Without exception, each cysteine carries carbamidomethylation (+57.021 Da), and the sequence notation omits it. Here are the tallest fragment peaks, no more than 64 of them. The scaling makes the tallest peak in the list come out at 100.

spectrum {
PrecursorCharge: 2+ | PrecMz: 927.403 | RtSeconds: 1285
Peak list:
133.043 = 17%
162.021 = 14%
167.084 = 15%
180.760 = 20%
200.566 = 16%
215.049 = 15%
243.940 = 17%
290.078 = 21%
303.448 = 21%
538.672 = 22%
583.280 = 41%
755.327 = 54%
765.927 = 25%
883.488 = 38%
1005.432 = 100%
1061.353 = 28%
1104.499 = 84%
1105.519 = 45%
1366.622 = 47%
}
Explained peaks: 583.280: y5, 755.327: y7, 1005.432: y9, 1104.499: y10, 1366.622: y12, 290.078: internal-CE, 133.043: Imm-C(cam)
Leading candidate: TPCEYVVSYGDGSYTR
Posterior probability: 90%
Calculated mass: 1852.7938 Da; Share of listed intensity explained: 57%; Cleavages seen: 5 of 15; Stretches of unproven order: T1-E4, Y5-V6, S8-Y9, G10-D11, G12-R16

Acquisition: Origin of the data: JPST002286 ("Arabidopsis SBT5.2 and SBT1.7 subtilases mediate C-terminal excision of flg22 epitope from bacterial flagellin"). Sample conditions: organism: Arabidopsis thaliana; strain: Columbia; material: native 2D gel piece of submerged culture medium; genotype: wild type; medium: B5 liquid medium with 1% sucrose; extract: in-gel Lys-C/trypsin digest. The proteins were cleaved with trypsin. The fragmentation method was HCD, and the measurements were made on Q Exactive.